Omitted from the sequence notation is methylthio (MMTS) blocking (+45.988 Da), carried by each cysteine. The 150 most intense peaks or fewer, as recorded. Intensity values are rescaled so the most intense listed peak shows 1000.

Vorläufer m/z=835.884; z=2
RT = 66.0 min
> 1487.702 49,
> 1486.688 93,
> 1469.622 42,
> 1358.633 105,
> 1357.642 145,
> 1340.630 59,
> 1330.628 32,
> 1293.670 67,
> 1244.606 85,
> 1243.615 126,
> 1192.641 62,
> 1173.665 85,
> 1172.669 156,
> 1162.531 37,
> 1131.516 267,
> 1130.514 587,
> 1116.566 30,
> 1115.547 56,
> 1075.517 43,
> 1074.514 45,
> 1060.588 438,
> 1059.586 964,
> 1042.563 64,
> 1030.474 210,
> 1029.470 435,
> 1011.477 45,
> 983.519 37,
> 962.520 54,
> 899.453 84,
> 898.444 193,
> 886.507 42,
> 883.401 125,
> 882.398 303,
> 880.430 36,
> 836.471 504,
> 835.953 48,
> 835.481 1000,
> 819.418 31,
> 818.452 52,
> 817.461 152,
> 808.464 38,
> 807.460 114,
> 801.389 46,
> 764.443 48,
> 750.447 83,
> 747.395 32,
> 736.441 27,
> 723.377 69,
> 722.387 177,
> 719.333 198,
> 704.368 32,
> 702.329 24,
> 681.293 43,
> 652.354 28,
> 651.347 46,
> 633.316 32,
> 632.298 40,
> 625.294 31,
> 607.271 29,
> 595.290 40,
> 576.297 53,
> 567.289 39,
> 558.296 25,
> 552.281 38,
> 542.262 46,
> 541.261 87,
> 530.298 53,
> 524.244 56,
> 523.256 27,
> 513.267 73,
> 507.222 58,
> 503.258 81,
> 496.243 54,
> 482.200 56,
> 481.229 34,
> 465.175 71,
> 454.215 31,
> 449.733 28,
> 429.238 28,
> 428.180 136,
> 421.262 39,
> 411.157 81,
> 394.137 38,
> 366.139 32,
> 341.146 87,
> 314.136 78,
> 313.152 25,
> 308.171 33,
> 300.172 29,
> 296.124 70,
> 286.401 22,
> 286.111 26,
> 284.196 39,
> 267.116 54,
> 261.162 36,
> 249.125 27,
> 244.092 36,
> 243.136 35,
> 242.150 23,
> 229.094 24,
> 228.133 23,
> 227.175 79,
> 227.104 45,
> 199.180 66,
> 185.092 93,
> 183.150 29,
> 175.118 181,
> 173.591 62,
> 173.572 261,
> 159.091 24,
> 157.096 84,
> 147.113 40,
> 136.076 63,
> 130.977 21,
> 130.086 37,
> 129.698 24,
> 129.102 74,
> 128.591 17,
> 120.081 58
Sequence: SPENLTFYSENVDR (prob. 0.99)
Mods: none; Elemental formula: C72H107N19O27; Backbone bonds with an ion: 10 of 13; From protein: Odorant-binding protein 1a (Obp1a, Q9D3H2); Location: 101-114; Species: Mus musculus; Measured neutral mass: 1669.753 Da; Peptide ends: one end was not made by the enzyme; Residues whose order the peaks leave open: S1-P2, N11-D13
Peaks accounted for: 120.081 imm F, 136.076 imm Y, 157.096 a2+, 175.118 y1+, 185.092 b2+, 296.124 b3-H2O+, 314.136 b3+, 341.146 internal PEN, 411.157 b4-NH3+, 428.180 b4+, 503.258 y4+, 513.267 a5+, 523.256 b5-H2O+, 524.244 b5-NH3+, 541.261 b5+, 542.262 b5+ M+1, 625.294 b6-NH3+, 632.298 y5+, 719.333 y6+, 882.398 y7+, 883.401 y7+ M+1, 1029.470 y8+, 1030.474 y8+ M+1, 1130.514 y9+, 1131.516 y9+ M+1, 1243.615 y10+, 1340.630 y11-NH3+, 1357.642 y11+, 1486.688 y12+, 1487.702 y12+ M+1

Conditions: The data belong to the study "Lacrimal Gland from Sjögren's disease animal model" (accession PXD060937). The sample derives from Mus musculus. Experimental condition: material: lacrimal gland; strain: BALB/c; health: healthy control; time: 38 weeks of age; extract: urea lysate, S-Trap tryptic digest. For digestion, trypsin was used. Spectra from Orbitrap Fusion ETD, fragmentation method HCD.